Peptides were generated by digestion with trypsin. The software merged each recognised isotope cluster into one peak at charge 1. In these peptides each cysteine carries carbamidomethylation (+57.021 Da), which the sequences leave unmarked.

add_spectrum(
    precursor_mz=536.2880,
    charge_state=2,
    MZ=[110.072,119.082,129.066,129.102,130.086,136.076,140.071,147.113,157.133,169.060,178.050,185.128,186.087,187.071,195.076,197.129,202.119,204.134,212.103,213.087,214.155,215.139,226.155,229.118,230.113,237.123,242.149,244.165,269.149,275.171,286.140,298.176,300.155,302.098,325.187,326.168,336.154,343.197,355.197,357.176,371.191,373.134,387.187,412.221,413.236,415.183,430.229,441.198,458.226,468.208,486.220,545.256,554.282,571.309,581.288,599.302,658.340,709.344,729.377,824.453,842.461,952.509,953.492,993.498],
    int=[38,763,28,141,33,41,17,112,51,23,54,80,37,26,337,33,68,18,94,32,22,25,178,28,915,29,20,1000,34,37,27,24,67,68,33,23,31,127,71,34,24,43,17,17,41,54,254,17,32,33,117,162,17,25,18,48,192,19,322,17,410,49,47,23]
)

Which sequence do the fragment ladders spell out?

The precursor m/z of 536.2880 at charge 2+ translates to a neutral mass of 1070.561 Da.

y series | from C-terminus | start H2O + H+ (19.018):
y1 147.113: +128.095 = K
y2 244.165: +97.052 = P
y(n) 430.229: +186.064 = perhaps W, or A + D, or E + G (order unknown)
y(n) 545.256: +115.027 = D
y(n) 658.340: +113.084 = L/I
y(n) 729.377: +71.037 = A
y(n) 842.461: +113.084 = L/I
Interval from the last y ion to the full peptide (MH+): 229.11 = perhaps Q + T (order unknown)

Take a proton (1.007) as the start and read the b series from the N-terminus:
b2 230.113: +229.106 = perhaps Q + T (order unknown)
b3 343.197: +113.084 = L/I

What the steps support is [229.106]LALD[186.064]PK; they leave the rest open. Each L may be isoleucine.

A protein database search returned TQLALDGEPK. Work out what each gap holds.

229.106: TQ, 229.106 by calculation
186.064: GE, 186.064 by calculation
Whole peptide: calculated 1070.561 Da, measured 1070.561.

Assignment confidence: high
Marked peaks:
m/z 129.102: y1-18
m/z 130.086: y1-17
m/z 147.113: y1
m/z 157.133: int. LA-28
m/z 169.060: int. GE-18
m/z 185.128: int. LA
m/z 187.071: int. GE
m/z 202.119: a2
m/z 212.103: b2-18
m/z 213.087: b2-17
m/z 214.155: int. QL-28
m/z 226.155: y2-18
m/z 229.118: int. LD
m/z 230.113: b2
m/z 242.149: int. QL
m/z 244.165: y2
m/z 286.140: int. LDG
m/z 300.155: int. ALD
m/z 302.098: int. DGE
m/z 325.187: b3-18
m/z 326.168: b3-17
m/z 343.197: b3
m/z 355.197: y3-18
m/z 357.176: int. ALDG
m/z 412.221: y4-18
m/z 413.236: int. LALD
m/z 415.183: int. LDGE
m/z 430.229: y4
m/z 545.256: y5
m/z 658.340: y6
m/z 729.377: y7
m/z 824.453: y8-18
m/z 842.461: y8
m/z 952.509: y9-18
m/z 953.492: y9-17